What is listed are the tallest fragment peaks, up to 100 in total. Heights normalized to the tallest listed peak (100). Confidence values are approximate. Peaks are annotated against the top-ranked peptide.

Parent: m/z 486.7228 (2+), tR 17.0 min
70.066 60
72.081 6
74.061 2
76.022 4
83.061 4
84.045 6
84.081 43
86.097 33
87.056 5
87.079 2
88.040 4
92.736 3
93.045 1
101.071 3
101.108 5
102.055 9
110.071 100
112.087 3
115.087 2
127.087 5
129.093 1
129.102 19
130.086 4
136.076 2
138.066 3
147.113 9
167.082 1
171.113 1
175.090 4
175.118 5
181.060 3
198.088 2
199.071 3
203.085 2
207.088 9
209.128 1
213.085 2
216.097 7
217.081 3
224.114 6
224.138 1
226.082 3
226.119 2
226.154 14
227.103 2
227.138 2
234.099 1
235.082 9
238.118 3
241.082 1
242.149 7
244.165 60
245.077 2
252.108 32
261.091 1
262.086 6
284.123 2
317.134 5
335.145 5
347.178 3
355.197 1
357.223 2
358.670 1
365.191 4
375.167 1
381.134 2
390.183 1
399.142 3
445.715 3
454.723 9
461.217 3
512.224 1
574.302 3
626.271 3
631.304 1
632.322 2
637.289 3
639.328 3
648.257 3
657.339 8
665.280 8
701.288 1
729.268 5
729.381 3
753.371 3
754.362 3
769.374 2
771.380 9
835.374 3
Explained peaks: imm(P) 70.066; imm(K-NH3) 84.081; imm(L/I) 86.097; imm(N) 87.056; imm(K) 101.108; imm(H) 110.071; y1-H2O 129.102; y1-NH3 130.086; y1 147.113; internal LG 171.113; a2 224.114; y2-H2O 226.154; y2-NH3 227.138; b2-H2O 234.099; b2-NH3 235.082; y2 244.165; b2 252.108; internal NM(+15.99) 262.086; b3-CH4SO 335.145; y3 347.178; internal NM(+15.99)L 375.167; b3-H2O 381.134; b3 399.142; precursor-CH4SO^2 454.723; y5 461.217; b4 512.224; y6 574.302; b6 626.271; y7-CH4SO 657.339; b7-CH4SO 665.280; a7 701.288; b7 729.268; y8-CH4SO 771.380; y8 835.374
Proposed peptide: HNM(+15.99)LGGCPK (confident, 99%)
Chemical formula: C39H65N13O12S2
Theoretical neutral mass: 971.4317 Da
Precursor error: -0.7 ppm
Bonds covered: 7 of 8
From protein: Glutathione S-transferase class-mu 26 kDa isozyme (P08515)
Position in protein: 79-87
Protein's organism: Schistosoma japonicum
Neutral mass: 971.431 Da
Stretches of unproven order: none

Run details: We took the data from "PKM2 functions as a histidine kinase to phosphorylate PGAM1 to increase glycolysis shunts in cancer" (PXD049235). Sample from Homo sapiens. Sample details: strain: A549; material: cells; extract: PGAM1 immunoprecipitate, in-gel digest. enzyme=trypsin. MS/MS on Q Exactive HF, fragmentation by HCD.